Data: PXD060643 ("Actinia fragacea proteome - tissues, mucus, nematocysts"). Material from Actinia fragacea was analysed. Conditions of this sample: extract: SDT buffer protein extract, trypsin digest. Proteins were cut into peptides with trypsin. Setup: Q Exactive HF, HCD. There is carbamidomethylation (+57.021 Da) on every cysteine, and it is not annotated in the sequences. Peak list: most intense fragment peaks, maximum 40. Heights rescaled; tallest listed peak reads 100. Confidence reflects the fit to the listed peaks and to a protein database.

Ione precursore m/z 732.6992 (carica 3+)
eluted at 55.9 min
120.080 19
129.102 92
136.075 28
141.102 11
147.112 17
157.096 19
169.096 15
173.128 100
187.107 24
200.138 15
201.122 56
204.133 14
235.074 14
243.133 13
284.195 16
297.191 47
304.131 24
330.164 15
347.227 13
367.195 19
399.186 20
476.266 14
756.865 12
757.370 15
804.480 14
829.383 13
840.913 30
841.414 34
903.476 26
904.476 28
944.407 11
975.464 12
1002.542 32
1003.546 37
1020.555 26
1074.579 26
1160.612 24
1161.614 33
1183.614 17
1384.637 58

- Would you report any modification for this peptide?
  The answer is no.

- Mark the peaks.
  a2 (173.128), y1-H2O (129.102), y11 (1384.637), b2 (201.122), int(PAK) (297.191), y14 2+ iso1 (841.414), y14 2+ (840.913), Y immonium (136.075), y2-NH3 (187.107), b4-H2O (399.186), F immonium (120.080), y3 (367.195), y1 (147.112), b3 (330.164), int(PA) (169.096), y12 2+ iso1 (757.370), int(AK) (200.138), y2 (204.133), y6 (829.383), int(LE) (243.133), y12 2+ (756.865), y7 (944.407), int(PA-CO) (141.102)

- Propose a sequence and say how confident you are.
    SLESVPAKPETIDWEFYGK (near certain)

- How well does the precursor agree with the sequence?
  The theoretical value, m/z 732.7002, yields a relative error of -1.3 ppm.

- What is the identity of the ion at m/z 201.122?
  That peak, m/z 201.122, is b2: the first 2 residues (SL), charge 1+.

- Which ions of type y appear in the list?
  y1, y2, y3, y6, y7, y11, y12 and y14.

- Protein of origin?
  ATP synthase subunit d, mitochondrial (LOC116302693, A0A6P8ILQ7, Actinia tenebrosa), residues 41 to 59.